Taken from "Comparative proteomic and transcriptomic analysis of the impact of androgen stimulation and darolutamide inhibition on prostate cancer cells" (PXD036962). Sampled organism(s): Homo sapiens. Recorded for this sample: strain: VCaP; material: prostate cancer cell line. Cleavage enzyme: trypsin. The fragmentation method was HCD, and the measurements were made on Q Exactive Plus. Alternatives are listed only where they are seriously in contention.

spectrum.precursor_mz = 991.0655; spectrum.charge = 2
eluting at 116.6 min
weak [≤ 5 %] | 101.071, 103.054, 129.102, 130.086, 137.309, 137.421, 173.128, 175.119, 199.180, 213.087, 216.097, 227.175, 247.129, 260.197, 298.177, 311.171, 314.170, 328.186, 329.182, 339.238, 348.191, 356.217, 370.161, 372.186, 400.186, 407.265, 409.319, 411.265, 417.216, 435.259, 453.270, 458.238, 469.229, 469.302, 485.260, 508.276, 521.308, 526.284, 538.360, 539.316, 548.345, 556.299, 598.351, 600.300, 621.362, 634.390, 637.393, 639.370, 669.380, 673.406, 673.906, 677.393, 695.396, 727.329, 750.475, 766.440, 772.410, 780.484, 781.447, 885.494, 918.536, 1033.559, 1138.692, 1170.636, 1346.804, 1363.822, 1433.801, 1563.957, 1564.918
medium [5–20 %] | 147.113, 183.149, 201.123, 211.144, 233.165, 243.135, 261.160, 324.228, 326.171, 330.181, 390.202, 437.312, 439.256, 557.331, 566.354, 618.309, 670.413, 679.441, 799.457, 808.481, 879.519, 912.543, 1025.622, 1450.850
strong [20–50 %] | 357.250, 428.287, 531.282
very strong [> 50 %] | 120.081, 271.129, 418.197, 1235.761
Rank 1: [Formyl]-EIFLSQPILLELEAPLK
Probability: 0.90
Monoisotopic mass: 1980.1183 Da
Error: -1.0 ppm
Cleavages seen: 14 of 16
Neutral mass: 1980.116 Da
Peaks accounted for:
147.113: y_1
260.197: y_2
357.250: y_3
428.287: y_4
557.331: y_5
670.413: y_6
799.457: y_7
912.543: y_8
1025.622: y_9
1235.761: y_11
1363.822: y_12
1450.850: y_13
271.129: b_2
418.197: b_3
531.282: b_4
618.309: b_5
129.102: y_1-18
130.086: y_1-17
339.238: y_3-18
411.265: y_4-17
539.316: y_5-18
781.447: y_7-18
1346.804: y_12-17
673.406: y_12-18^2
673.906: y_12-17^2
400.186: b_3-18
600.300: b_5-18
243.135: a_2
390.202: a_3
173.128: internal-LS-28
183.149: internal-PI-28
199.180: internal-IL-28
201.123: internal-LS
211.144: internal-PI
216.097: internal-SQ
227.175: internal-IL
233.165: internal-IF-28
261.160: internal-IF
311.171: internal-LSQ-18
314.170: internal-LEA
324.228: internal-PIL
329.182: internal-LSQ
330.181: internal-FLS-18
348.191: internal-FLS
356.217: internal-LLE
437.312: internal-PILL
469.302: internal-ILLE
485.260: internal-LELE
566.354: internal-PILLE
679.441: internal-PILLEL
101.071: immonium Q
120.081: immonium F